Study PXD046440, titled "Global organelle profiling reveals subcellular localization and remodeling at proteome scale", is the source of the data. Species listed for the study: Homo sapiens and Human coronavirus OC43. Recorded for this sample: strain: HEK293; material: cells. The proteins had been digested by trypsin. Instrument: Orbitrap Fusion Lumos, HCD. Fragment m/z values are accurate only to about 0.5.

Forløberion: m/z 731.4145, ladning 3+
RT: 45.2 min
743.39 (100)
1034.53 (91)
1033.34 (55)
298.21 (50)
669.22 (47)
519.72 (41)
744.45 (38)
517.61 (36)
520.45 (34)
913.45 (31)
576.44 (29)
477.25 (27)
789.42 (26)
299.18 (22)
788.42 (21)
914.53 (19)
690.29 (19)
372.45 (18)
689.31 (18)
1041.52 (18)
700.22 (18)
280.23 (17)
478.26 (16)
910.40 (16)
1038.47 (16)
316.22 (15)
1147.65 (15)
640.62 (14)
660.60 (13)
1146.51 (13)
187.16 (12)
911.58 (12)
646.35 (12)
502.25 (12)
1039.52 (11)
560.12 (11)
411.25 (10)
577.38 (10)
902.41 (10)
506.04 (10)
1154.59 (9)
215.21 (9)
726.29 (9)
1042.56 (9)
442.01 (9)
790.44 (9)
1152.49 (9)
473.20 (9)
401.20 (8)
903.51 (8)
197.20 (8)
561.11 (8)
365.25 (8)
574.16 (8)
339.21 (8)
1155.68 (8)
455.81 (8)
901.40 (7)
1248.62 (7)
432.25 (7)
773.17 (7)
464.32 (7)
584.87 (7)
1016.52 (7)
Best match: (cam)-GIHHPTPIQIQGIPTILSGR (0.35); alternatively GIH(cam)HPTPIQIQGIPTILSGR (0.30)
The peaks do not settle the modification site.
Labelled peaks (best match): 365.25 = b3, 372.45 = y7^2, 432.25 = y4, 455.81 = b8^2, 502.25 = b4, 519.72 = b9^2, 576.44 = b10^2, 640.62 = b11^2, 646.35 = y6, 669.22 = b12^2, 689.31 = y13-H2O^2, 700.22 = b6, 743.39 = y7, 744.45 = y7 13C, 788.42 = y15-H2O^2, 910.40 = b8, 911.58 = b8 13C, 913.45 = y9, 1038.47 = b9, 1041.52 = y10, 1042.56 = y10 13C, 1154.59 = y11, 1155.68 = y11 13C